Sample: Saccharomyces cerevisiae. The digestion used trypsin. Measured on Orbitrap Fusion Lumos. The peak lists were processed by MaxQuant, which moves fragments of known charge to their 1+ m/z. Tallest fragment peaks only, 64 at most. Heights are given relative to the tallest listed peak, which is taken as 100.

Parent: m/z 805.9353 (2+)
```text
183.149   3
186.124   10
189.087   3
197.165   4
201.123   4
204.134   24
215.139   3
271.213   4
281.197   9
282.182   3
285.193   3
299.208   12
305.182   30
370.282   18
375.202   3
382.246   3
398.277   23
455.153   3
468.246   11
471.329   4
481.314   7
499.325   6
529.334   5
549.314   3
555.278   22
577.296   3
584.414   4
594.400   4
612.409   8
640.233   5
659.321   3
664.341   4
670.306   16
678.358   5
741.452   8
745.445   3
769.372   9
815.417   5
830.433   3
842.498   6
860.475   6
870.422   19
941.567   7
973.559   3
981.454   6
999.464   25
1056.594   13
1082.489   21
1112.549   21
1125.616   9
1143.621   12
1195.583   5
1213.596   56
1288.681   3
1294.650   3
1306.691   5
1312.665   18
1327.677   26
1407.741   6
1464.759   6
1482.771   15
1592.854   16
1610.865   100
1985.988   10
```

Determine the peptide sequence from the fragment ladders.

The precursor has m/z 805.9353 and charge 2+, which gives a neutral mass of 1609.856 Da.

The y series goes from the C-terminus, and its starting value is water plus a proton (19.018):
y2 204.134: +185.116 = a gap (could be G + K, in either order)
y3 305.182: +101.048 = T
y4 468.246: +163.064 = Y
y5 555.278: +87.032 = S
y6 670.306: +115.028 = D
y7 769.372: +99.066 = V
y8 870.422: +101.050 = T
y9 999.464: +129.042 = E
y10 1112.549: +113.085 = L/I
y11 1213.596: +101.047 = T
y12 1312.665: +99.069 = V
y14 1482.771: +170.106 = a gap (could be A + V, or G + L/I, in either order)
From: last y ion; to: whole peptide (MH+); difference: 128.09 = K

Stepping through the b ions from the N-terminus, beginning from a proton (1.007):
b2 186.124: +185.117 = a gap (could be G + K, in either order)
b3 299.208: +113.084 = L/I
b4 398.277: +99.069 = V
b5 499.325: +101.048 = T
b6 612.409: +113.084 = L/I
b7 741.452: +129.043 = E
b8 842.498: +101.046 = T
b9 941.567: +99.069 = V
b10 1056.594: +115.027 = D
b11 1143.621: +87.027 = S
b12 1306.691: +163.070 = Y
b13 1407.741: +101.050 = T
b14 1464.759: +57.018 = G
Subtracting water and the last b ion from MH+: 128.09 = K

The complement of y 1482.771 lies 57.02 from b 186.124: G

The peptide KGLVTLETVDSYTGK is the match, with a theoretical mass of 1609.856 Da. The steps do not tell L from I, so the letters chosen there are not shown by the ladders.

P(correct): 99%
Labelled peaks:
* 204.134 = y2
* 305.182 = y3
* 468.246 = y4
* 555.278 = y5
* 670.306 = y6
* 769.372 = y7
* 870.422 = y8
* 999.464 = y9
* 1112.549 = y10
* 1213.596 = y11
* 1312.665 = y12
* 1482.771 = y14
* 186.124 = b2
* 299.208 = b3
* 398.277 = b4
* 499.325 = b5
* 612.409 = b6
* 741.452 = b7
* 842.498 = b8
* 941.567 = b9
* 1056.594 = b10
* 1143.621 = b11
* 1306.691 = b12
* 1407.741 = b13
* 1464.759 = b14
* 981.454 = y9-H2O
* 1195.583 = y11-H2O
* 1294.650 = y12-H2O
* 281.197 = b3-H2O
* 282.182 = b3-NH3
* 481.314 = b5-H2O
* 594.400 = b6-H2O
* 1125.616 = b11-H2O
* 1288.681 = b12-H2O
* 271.213 = a3
* 370.282 = a4
* 471.329 = a5
* 584.414 = a6
* 1610.865 = prec
* 201.123 = int(VT)
* 215.139 = int(TL)